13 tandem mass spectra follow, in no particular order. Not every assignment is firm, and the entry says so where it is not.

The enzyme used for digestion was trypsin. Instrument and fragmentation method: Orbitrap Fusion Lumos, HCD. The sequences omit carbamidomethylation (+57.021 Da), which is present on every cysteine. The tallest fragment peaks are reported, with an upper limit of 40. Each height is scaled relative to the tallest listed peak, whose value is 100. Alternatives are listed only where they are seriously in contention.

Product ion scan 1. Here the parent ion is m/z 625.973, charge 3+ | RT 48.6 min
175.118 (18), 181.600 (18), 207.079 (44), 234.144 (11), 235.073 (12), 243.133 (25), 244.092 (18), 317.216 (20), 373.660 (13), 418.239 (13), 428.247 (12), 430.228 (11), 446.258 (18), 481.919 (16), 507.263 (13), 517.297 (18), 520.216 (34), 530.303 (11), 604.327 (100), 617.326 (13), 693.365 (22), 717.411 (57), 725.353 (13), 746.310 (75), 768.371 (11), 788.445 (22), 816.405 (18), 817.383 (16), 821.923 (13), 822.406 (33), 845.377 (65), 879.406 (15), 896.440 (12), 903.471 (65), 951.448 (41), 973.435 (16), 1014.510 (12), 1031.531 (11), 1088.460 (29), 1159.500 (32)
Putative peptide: M[Dioxidation]AERPEVQDALSAEGLK
Est. probability: 85%
Runners-up: anything else (15%)
Mods: dioxidation on M1
Monoisotopic mass: 1874.9044 Da
Bond coverage: 11 of 16
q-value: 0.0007
Matched peaks:
- 604.327: y6
- 746.310: b6
- 845.377: b7
- 903.471: y9
- 717.411: y7
- 207.079: a2
- 520.216: b4
- 1159.500: b10
- 1088.460: b9
- 788.445: y8
- 317.216: y3
- 244.092: int(QD)
- 446.258: y4
- 517.297: y5
- 817.383: a7
- 973.435: b8
- 373.660: b6²⁺
- 507.263: y10-H2O²⁺
- 428.247: y4-H2O
- 1014.510: y10-NH3
- 235.073: b2
- 1031.531: y10

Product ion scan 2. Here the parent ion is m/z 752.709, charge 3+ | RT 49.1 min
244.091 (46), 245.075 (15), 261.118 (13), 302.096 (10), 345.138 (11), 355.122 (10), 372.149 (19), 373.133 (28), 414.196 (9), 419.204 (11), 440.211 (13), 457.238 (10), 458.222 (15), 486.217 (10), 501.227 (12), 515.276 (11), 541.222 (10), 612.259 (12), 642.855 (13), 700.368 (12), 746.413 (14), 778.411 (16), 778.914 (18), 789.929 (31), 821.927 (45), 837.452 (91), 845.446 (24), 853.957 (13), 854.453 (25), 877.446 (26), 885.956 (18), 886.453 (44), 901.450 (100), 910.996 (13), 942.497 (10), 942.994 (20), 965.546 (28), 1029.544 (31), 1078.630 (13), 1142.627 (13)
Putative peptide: AGDQ[Deamidated]IQSGVDAAIKPGNTLPM[Oxidation]R
Est. probability: 85%
Runners-up: AGDQ[Deamidated]IQSGVDAAIKPGNTLP[Oxidation]MR (5%)
The fragments leave the site open.
Mods: deamidation on Q4 and oxidation on M21
Monoisotopic mass: 2255.1216 Da
Bond coverage: 11 of 21
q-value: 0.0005
Matched peaks (first sequence):
- 901.450: y8
- 837.452: y8-CH4SO
- 244.091: b3
- 821.927: y16²⁺
- 1029.544: y9
- 789.929: y16-CH4SO²⁺
- 965.546: y9-CH4SO
- 373.133: b4
- 877.446: y17-NH3²⁺
- 854.453: y17-CH4SO²⁺ 13C
- 942.994: y18²⁺ 13C
- 885.956: y17²⁺
- 778.914: y15²⁺ 13C
- 778.411: y15²⁺
- 458.222: a5
- 245.075: int(DQ[Deamidated])
- 746.413: y15-CH4SO²⁺
- 853.957: y17-CH4SO²⁺
- 1078.630: y10-CH4SO
- 1142.627: y10
- 642.855: y12²⁺
- 700.368: y13²⁺
- 419.204: y3
- 515.276: y9²⁺
- 345.138: a4
- 355.122: b4-H2O
- 302.096: int(GDQ[Deamidated])
- 942.497: y18²⁺
- 486.217: b5

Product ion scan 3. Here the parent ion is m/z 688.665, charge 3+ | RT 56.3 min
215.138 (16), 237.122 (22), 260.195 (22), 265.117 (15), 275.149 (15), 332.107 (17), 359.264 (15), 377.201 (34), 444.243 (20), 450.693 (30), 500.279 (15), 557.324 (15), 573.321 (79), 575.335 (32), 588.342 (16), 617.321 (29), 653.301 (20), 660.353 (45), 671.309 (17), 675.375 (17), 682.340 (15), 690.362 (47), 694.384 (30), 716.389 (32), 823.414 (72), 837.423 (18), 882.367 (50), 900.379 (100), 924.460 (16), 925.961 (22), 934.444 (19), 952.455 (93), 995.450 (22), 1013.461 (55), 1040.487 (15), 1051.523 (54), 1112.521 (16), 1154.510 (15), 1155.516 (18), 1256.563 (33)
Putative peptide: [Acetyl]-IHYSQNDLVEYSPVTEK
Est. probability: 80%
Runners-up: anything else (20%)
Matched peaks:
- 900.379: b7
- 952.455: y8
- 573.321: y5
- 823.414: y7
- 1013.461: b8
- 1051.523: y9
- 882.367: b7-H2O
- 660.353: y6
- 377.201: y3
- 450.693: b7²⁺
- 995.450: b8-H2O
- 653.301: b5-H2O
- 934.444: y8-H2O
- 671.309: b5
- 1112.521: b9
- 275.149: b2-H2O

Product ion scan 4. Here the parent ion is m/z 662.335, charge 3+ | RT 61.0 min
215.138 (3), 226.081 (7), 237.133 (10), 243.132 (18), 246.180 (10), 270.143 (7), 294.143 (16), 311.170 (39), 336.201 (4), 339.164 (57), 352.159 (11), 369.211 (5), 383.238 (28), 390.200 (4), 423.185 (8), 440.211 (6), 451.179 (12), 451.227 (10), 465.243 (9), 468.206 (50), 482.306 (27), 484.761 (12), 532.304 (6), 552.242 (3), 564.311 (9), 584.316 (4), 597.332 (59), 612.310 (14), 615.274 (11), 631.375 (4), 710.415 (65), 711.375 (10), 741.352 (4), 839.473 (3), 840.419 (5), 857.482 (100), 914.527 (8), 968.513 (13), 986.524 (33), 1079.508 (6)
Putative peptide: [Formyl]-QIVLNCGEEPSVVANTVK
Est. probability: 40%
Runners-up: anything else (60%)
Matched peaks:
- 246.180: y2
- 914.527: y9
- 270.143: b2
- 532.304: y5
- 369.211: b3
- 631.375: y6

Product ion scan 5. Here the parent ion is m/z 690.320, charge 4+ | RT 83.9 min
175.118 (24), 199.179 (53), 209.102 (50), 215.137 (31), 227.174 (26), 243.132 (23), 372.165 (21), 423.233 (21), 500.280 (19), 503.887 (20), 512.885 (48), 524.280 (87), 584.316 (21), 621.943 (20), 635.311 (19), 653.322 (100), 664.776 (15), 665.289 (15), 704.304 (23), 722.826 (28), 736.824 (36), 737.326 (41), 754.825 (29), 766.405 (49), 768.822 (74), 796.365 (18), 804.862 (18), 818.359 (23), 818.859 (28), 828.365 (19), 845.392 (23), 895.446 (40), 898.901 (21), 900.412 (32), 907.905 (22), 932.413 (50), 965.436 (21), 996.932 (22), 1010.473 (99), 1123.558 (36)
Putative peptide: AHYVLM[Oxidation]NVEAPQEVIDELETTFR plus a calcium ion in place of two protons (+37.947 Da), site not determined
Est. probability: 90%
Matched peaks:
- 653.322: y5
- 1010.473: y8
- 524.280: y4
- 768.822: b13²⁺
- 932.413: b16²⁺
- 209.102: b2
- 766.405: y6
- 895.446: y7
- 1123.558: y9
- 215.137: int(EL-CO)
- 818.859: b14²⁺ 13C
- 175.118: y1
- 818.359: b14²⁺
- 845.392: b7
- 243.132: int(EL)
- 704.304: b12²⁺
- 996.932: b17²⁺
- 907.905: y15²⁺
- 423.233: y3
- 372.165: b3
- 898.901: y15-H2O²⁺
- 584.316: b5
- 828.365: b7-NH3
- 635.311: y5-H2O

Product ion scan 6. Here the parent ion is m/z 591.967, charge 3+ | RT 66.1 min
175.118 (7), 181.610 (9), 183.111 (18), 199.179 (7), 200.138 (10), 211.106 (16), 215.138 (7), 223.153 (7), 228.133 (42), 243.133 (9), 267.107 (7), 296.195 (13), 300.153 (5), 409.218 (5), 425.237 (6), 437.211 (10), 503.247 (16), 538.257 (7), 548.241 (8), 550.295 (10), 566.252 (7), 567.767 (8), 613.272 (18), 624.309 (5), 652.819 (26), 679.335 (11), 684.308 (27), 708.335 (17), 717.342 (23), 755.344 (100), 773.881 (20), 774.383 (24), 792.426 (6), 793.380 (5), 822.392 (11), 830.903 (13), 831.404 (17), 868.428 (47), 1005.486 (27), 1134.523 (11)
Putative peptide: LNLEGLEHIAAFM[Dioxidation]QR
Est. probability: 85%
Runners-up: anything else (15%)
Mods: dioxidation on M13
Monoisotopic mass: 1772.8880 Da
Bond coverage: 12 of 14
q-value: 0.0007
Matched peaks:
- 755.344: y6
- 868.428: y7
- 228.133: b2
- 1005.486: y8
- 684.308: y5
- 652.819: y11²⁺
- 774.383: y13²⁺ 13C
- 717.342: y12²⁺
- 773.881: y13²⁺
- 613.272: y4
- 831.404: y14²⁺ 13C
- 708.335: y12-H2O²⁺
- 503.247: y8²⁺
- 211.106: b2-NH3
- 830.903: y14²⁺
- 1134.523: y9
- 822.392: y14-NH3²⁺
- 437.211: int(GLEH)
- 200.138: a2
- 243.133: int(LE)
- 567.767: y9²⁺
- 267.107: int(EH)
- 175.118: y1
- 215.138: int(LE-CO)
- 300.153: int(LEG)
- 624.309: y10²⁺

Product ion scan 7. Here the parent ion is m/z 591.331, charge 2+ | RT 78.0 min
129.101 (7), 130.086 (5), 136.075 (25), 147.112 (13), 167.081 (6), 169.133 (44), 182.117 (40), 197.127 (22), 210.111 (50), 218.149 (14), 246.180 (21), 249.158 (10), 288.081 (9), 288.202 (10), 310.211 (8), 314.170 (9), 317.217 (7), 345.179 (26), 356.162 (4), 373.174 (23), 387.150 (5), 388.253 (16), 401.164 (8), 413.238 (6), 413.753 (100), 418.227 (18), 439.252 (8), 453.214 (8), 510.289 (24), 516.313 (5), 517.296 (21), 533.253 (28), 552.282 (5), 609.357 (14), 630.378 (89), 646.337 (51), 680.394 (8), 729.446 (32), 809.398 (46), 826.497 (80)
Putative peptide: [Glu->pyro-Glu]-EMLPVLEAVAK
Est. probability: 75%
Runners-up: anything else (25%)
Matched peaks:
- 413.753: y8²⁺
- 630.378: y6
- 826.497: y8
- 169.133: int(PV-CO)
- 729.446: y7
- 510.289: int(PVLEA)
- 197.127: int(PV)
- 517.296: y5
- 388.253: y4
- 609.357: int(PVLEAV)
- 218.149: y2
- 147.112: y1
- 314.170: int(LEA)
- 439.252: int(PVLE)
- 310.211: int(LPV)
- 453.214: b4
- 317.217: y3
- 129.101: y1-H2O
- 413.238: int(VLEA)
- 130.086: y1-NH3
- 552.282: b5
- 356.162: b3

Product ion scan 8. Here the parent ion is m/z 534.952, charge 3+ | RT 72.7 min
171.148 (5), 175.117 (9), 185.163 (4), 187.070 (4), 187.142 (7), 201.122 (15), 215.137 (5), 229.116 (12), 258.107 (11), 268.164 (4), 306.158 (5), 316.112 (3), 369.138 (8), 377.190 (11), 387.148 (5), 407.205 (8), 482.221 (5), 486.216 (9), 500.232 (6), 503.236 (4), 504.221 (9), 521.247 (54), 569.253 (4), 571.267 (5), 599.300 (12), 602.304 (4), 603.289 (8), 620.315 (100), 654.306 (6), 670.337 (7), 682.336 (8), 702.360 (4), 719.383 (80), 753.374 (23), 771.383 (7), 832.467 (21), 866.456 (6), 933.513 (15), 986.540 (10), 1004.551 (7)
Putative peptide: VEGEALATLVVNTMR
Est. probability: 99%
Mods: none
Monoisotopic mass: 1601.8447 Da
Bond coverage: 11 of 14
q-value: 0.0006
Matched peaks:
- 620.315: y5
- 719.383: y6
- 521.247: y4
- 753.374: b8-H2O
- 832.467: y7
- 201.122: a2
- 933.513: y8
- 599.300: b6
- 229.116: b2
- 258.107: int(GEA)
- 986.540: y9-H2O
- 486.216: b5
- 175.117: y1
- 504.221: y4-NH3
- 407.205: y3
- 603.289: y5-NH3
- 1004.551: y9
- 187.142: int(TL-CO)
- 670.337: b7
- 771.383: b8
- 866.456: b9-H2O
- 387.148: int(EGEA)
- 215.137: int(TL)
- 306.158: y2
- 187.070: int(EG)
- 702.360: y6-NH3
- 602.304: y5-H2O
- 503.236: y4-H2O
- 316.112: int(EGE)

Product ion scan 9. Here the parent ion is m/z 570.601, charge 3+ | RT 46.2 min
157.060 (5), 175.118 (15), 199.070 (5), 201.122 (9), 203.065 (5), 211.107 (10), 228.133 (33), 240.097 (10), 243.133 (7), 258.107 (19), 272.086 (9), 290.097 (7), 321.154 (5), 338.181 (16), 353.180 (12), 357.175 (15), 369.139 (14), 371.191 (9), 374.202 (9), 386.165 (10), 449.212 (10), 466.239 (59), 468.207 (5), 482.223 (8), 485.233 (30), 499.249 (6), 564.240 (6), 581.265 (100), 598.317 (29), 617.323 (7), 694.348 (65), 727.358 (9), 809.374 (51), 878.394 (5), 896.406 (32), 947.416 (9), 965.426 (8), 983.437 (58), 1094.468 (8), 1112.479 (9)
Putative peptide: VQQ[Deamidated]QLESSDLDQYR
Est. probability: 95%
Mods: deamidation on Q3
Monoisotopic mass: 1708.7904 Da
Bond coverage: 12 of 13
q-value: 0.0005
Matched peaks:
- 581.265: y4
- 694.348: y5
- 466.239: y3
- 983.437: y8
- 809.374: y6
- 228.133: b2
- 896.406: y7
- 485.233: b4
- 598.317: b5
- 258.107: int(QQ[Deamidated])
- 338.181: y2
- 357.175: b3
- 175.118: y1
- 386.165: int(QQ[Deamidated]Q)
- 211.107: b2-NH3
- 449.212: y3-NH3
- 371.191: int(Q[Deamidated]QL)
- 272.086: int(SSD-H2O)
- 727.358: b6
- 1112.479: y9
- 1094.468: y9-H2O
- 965.426: y8-H2O
- 243.133: int(LE)
- 290.097: int(SSD)
- 564.240: y4-NH3
- 499.249: int(QQ[Deamidated]QL)
- 878.394: y7-H2O
- 321.154: y2-NH3
- 468.207: b4-NH3
- 203.065: int(SD)

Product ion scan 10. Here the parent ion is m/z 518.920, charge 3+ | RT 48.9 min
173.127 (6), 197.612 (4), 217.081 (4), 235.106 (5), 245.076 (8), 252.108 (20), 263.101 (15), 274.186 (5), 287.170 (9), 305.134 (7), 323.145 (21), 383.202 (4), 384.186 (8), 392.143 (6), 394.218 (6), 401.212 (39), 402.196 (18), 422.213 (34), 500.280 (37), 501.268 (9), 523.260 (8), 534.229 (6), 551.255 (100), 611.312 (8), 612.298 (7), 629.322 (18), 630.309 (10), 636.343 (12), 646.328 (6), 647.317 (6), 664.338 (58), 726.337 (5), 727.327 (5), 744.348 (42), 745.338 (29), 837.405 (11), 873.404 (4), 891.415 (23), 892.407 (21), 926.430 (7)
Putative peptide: HNAVEIFDEVNT[Dehydrated]GK
Est. probability: 85%
Runners-up: anything else (15%)
Mods: dehydration on T12
Monoisotopic mass: 1553.7474 Da
Bond coverage: 10 of 13
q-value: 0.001
Matched peaks:
- 551.255: b5
- 664.338: b6
- 744.348: y7
- 401.212: y4
- 500.280: y5
- 422.213: b4
- 891.415: y8
- 323.145: b3
- 252.108: b2
- 629.322: y6
- 263.101: int(FD)
- 636.343: a6
- 287.170: y3
- 611.312: y6-H2O
- 245.076: int(DE)
- 384.186: y4-NH3
- 523.260: a5
- 612.298: y6-NH3
- 926.430: b8
- 305.134: b3-H2O
- 392.143: int(FDE)
- 646.328: b6-H2O
- 647.317: b6-NH3
- 394.218: a4
- 534.229: b5-NH3
- 726.337: y7-H2O
- 235.106: int(FD-CO)
- 727.327: y7-NH3
- 383.202: y4-H2O
- 217.081: int(DE-CO)
- 873.404: y8-H2O

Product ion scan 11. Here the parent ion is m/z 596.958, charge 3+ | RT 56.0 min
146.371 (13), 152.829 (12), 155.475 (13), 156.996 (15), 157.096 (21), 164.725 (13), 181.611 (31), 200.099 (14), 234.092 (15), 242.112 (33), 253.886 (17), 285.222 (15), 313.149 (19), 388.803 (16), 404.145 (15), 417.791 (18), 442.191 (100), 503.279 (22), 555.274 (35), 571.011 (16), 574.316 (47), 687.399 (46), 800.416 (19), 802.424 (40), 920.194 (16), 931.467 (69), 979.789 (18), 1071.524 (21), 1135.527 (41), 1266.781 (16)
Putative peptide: [Acetyl]-AAGAELVGM[Oxidation]EDLADQIK
Est. probability: 85%
Runners-up: anything else (15%)
Mods: acetylation on the N-terminus and oxidation on M9
Monoisotopic mass: 1787.8611 Da
Bond coverage: 10 of 16
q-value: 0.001
Matched peaks:
- 442.191: b5
- 931.467: y8
- 574.316: y5
- 687.399: y6
- 1135.527: y10
- 802.424: y7
- 555.274: b6
- 242.112: b3
- 503.279: y4
- 157.096: a2
- 1071.524: y10-CH4SO
- 313.149: b4

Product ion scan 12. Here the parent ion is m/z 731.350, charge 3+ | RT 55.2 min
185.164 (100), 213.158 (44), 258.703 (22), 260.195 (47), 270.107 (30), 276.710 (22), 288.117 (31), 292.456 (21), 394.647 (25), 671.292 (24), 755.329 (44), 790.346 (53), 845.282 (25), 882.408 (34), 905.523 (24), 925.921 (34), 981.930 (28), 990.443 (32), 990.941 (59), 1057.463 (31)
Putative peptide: VLESAIANAEHND[Dehydrated]GADIDDLK
Est. probability: 10%
Runners-up: VLESAIANAEHNDGAD[Dehydrated]IDDLK (10%); VLESAIANAEHNDGADID[Dehydrated]DLK (10%); VLESAIANAEHNDGADIDD[Dehydrated]LK (10%); anything else (60%)
The fragments leave the site open.
Matched peaks (first sequence):
- 185.164: a2
- 990.941: y19²⁺ 13C
- 790.346: y15²⁺
- 260.195: y2
- 213.158: b2
- 882.408: y17²⁺
- 925.921: y18²⁺
- 990.443: y19²⁺
- 288.117: int(ESA)
- 1057.463: y10
- 270.107: int(ESA-H2O)
- 981.930: y19-NH3²⁺

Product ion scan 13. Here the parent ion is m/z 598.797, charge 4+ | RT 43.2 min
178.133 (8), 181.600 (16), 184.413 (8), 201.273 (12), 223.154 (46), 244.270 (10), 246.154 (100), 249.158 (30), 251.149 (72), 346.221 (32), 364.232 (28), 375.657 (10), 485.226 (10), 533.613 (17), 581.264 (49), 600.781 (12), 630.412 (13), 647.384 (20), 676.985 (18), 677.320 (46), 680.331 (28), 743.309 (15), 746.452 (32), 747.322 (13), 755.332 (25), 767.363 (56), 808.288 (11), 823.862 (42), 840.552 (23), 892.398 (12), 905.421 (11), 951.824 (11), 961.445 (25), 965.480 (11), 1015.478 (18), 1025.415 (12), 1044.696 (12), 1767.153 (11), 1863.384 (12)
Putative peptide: HLLPSVVHYQ[Deamidated]QQGHSVGYDAR
Est. probability: 35%
Runners-up: HLLPSVVHYQQQ[Deamidated]GHSVGYDAR (35%); HLLPSVVHYQQ[Deamidated]QGHSVGYDAR (30%)
The fragments leave the site open.
Matched peaks (first sequence):
- 246.154: y2
- 251.149: b2
- 767.363: y7
- 581.264: y5
- 223.154: a2
- 823.862: y14²⁺
- 346.221: b3-H2O
- 746.452: b7
- 364.232: b3
- 680.331: y6
- 961.445: y9
- 755.332: y13²⁺
- 647.384: b6
- 676.985: y18³⁺